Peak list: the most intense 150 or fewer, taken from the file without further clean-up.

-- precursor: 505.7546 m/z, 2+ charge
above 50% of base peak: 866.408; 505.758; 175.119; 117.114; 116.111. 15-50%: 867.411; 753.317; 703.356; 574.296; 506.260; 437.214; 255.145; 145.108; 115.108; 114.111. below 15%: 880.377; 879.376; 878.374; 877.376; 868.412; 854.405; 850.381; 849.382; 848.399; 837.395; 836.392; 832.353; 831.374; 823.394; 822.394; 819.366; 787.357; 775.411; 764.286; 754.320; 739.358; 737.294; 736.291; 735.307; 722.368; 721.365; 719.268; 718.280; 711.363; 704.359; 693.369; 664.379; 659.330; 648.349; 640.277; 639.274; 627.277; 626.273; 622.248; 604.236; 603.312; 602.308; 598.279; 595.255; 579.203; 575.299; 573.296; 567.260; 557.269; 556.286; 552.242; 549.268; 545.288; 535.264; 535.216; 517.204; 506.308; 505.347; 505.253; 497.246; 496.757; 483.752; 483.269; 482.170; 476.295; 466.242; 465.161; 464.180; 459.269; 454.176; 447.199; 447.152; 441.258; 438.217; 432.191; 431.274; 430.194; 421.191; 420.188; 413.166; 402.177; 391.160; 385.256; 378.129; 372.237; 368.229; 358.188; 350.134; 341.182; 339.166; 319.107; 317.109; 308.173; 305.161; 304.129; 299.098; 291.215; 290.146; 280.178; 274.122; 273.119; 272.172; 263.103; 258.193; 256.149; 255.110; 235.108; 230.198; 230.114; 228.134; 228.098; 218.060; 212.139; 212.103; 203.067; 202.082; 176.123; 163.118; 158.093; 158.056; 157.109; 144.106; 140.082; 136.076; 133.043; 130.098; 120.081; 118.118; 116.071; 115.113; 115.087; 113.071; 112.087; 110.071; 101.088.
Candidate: (+144.10)-LNSDFDR - 99%
Elemental formula: C40[13C]3H67N12[15N]O15
Intensity explained: 69%
Protein match: NADP-dependent malic enzyme (Me1, P06801)
Location: 65-71
Protein's organism: Mus musculus
Observed mass: 1009.495 Da
Residues the ladder does not order: none
Ions assigned: immonium R-NH3 = 112.087, tag reporter = 114.111, tag reporter = 115.108, tag reporter = 115.113, tag reporter = 116.111, tag reporter = 117.114, tag reporter iso1 = 118.118, immonium F = 120.081, intact tag = 145.108, y1-H2O = 157.109, y1-NH3 = 158.093, y1 = 175.119, y1 iso1 = 176.123, internal NS = 202.082, internal SD = 203.067, a1 = 230.198, internal DF-CO = 235.108, b1 = 258.193, internal DF = 263.103, y2-NH3 = 273.119, y2-NH3 iso1 = 274.122, y2 = 290.146, internal NSD-H2O = 299.098, internal NSD = 317.109, internal SDF = 350.134, b2 = 372.237, internal DFD = 378.129, y3-NH3 = 420.188, y3-NH3 iso1 = 421.191, a3 = 431.274, y3 = 437.214, y3 iso1 = 438.217, b3-H2O = 441.258, b3 = 459.269, internal NSDF = 464.180, internal SDFD = 465.161, precursor-NH3++ = 497.246, precursor++ = 505.758, precursor++ iso1 = 506.260, y4-NH3 = 535.216, y4 = 552.242, b4-H2O = 556.286, b4-NH3 = 557.269, b4 = 574.296, b4 iso1 = 575.299, y5-NH3 = 622.248, y5 = 639.274, y5 iso1 = 640.277, a5 = 693.369, b5-H2O = 703.356, b5-H2O iso1 = 704.359, b5 = 721.365, b5 iso1 = 722.368, y6-H2O = 735.307, y6-NH3 = 736.291, y6-NH3 iso1 = 737.294, y6 = 753.317, y6 iso1 = 754.320, b6-NH3 = 819.366, b6 = 836.392, b6 iso1 = 837.395

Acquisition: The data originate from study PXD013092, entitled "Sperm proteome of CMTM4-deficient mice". The sample was taken from Mus musculus. Experimental condition: material: sperm; itraq mix: Cmtm4 knockout and wild type. The proteins had been digested by trypsin. The measurements were made on Q Exactive.